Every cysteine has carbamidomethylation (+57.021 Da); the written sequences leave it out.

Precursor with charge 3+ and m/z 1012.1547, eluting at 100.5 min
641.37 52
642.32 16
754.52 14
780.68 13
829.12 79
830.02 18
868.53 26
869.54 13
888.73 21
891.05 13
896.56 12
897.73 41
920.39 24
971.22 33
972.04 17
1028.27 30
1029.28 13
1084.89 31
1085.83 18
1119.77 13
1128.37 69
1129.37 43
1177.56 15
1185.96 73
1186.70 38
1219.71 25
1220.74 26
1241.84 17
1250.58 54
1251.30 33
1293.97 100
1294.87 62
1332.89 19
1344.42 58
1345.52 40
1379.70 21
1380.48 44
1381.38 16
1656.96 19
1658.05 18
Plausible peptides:
#1 EFATSEDSINFHPGAVLGFFNIGGSHQR - 0.99
Modified residues: none | Molecular formula: C136H196N38O42 | Monoisotopic mass: 3033.4369 Da | Matched intensity: 67% | Backbone bonds with an ion: 17 of 27 | Protein match: ABC transporter ATP binding protein (mhp611, Q5ZZU6) | Protein positions: 258-285 | Protein's organism: Mesomycoplasma hyopneumoniae
Fragment matches:
* 1293.97 = y24^2+
* 829.12 = y16^2+
* 1185.96 = y22^2+
* 1128.37 = y21^2+
* 1344.42 = y25^2+
* 1250.58 = y23^2+
* 641.37 = y6
* 897.73 = y17^2+
* 971.22 = y18^2+
* 1084.89 = y20^2+
* 1028.27 = y19^2+
* 868.53 = y8
* 1219.71 = y11
* 920.39 = y26^3+
* 1379.70 = y26^2+
* 888.73 = y17-H2O^2+
* 1332.89 = y12
* 1656.96 = y16
* 1658.05 = y16 isotope
* 642.32 = y6 isotope
* 754.52 = y7
* 869.54 = y8 isotope
* 780.68 = y15^2+
* 896.56 = y25^3+

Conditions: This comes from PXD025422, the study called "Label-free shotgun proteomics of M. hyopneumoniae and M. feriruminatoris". The study covers Mesomycoplasma hyopneumoniae 232 and Mycoplasma feriruminatoris. Proteolysis: trypsin. Fragmentation by CID; spectra measured on LTQ Orbitrap Velos. Expect fragment mass errors of up to 0.5 m/z.